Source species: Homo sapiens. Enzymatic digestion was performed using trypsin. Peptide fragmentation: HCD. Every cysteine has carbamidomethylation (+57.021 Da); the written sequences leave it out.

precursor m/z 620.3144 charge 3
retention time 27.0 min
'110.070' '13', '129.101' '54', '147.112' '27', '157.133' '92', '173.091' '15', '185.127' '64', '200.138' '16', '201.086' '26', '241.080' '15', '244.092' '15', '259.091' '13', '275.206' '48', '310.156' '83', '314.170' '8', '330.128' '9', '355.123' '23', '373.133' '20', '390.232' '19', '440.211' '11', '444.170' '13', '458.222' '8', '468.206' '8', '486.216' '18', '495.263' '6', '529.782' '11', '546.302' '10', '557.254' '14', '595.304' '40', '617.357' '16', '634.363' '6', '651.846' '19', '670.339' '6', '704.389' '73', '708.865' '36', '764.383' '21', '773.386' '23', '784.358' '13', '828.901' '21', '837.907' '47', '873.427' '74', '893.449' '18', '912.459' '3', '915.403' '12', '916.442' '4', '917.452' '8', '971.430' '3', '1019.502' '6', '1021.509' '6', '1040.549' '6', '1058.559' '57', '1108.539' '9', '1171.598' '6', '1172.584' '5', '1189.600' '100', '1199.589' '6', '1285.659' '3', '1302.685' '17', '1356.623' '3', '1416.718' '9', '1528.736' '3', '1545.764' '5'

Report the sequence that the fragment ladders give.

Precursor record: m/z 620.3144 | charge 3+ | neutral mass 1857.921 Da.

y ladder, read from the C-terminal end, beginning with water plus a proton (19.018):
y1 147.112: +128.094 = K
y2 275.206: +128.094 = K
y3 390.232: +115.026 = D
y5 617.357: +227.125 = a gap, perhaps A + R, or L/I + N, or Q + V
y6 704.389: +87.032 = S
y7 1058.559: +354.170 = K(+226.08)
y8 1189.600: +131.041 = M
y9 1302.685: +113.085 = L/I
y10 1416.718: +114.033 = N
y11 1545.764: +129.046 = E
Final y -> MH+: 313.16 = a gap of unknown composition

b series (read from the N-terminus; start 1.007, a proton):
b2 185.127: +184.120 = a gap, perhaps A + L/I
b3 314.170: +129.043 = E
b5 557.254: +243.084 = a gap, perhaps D + Q, or E + N, or G + W
b6 670.339: +113.085 = L/I
b ion 1356.623: +686.284 = a gap of unknown composition

Across the two ladders, b 1356.623 to the complement of y 617.357: 114.04 = N
Across the two ladders, b 1356.623 to the complement of y 390.232: 113.08 = L/I

Together the steps give <184.120>EENLMK(+226.08)SNLDKK, with each open stretch written as its mass. I and L are not distinguished.

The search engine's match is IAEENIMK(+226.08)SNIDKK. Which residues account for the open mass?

The gap of 184.120 is IA, calculated 184.121.
Calculated mass 1857.933 Da; observed 1857.921 Da.

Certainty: 90%
Ion assignments:
mz,ion
1189.600,y8
157.133,a2
873.427,y13++
704.389,y6
185.127,b2
1058.559,y7
129.101,y1-H2O
275.206,y2
837.907,y12++
595.304,y8++
708.865,y10++
147.112,y1
201.086,internal AE
355.123,internal EEN-H2O
773.386,y11++
828.901,y12-H2O++
764.383,y11-H2O++
373.133,internal EEN
390.232,y3
651.846,y9++
486.216,internal MK(+226.08)
1302.685,y9
617.357,y5
241.080,internal EE-H2O
173.091,internal AE-CO
244.092,internal EN
557.254,b5
444.170,internal AEEN
259.091,internal EE
529.782,y7++
1416.718,y10
330.128,internal AEE
314.170,b3
458.222,internal MK(+226.08)-CO
1040.549,y7-H2O
1171.598,y8-H2O
670.339,b6
1545.764,y11
1356.623,b10
1528.736,y11-NH3
1285.659,y9-NH3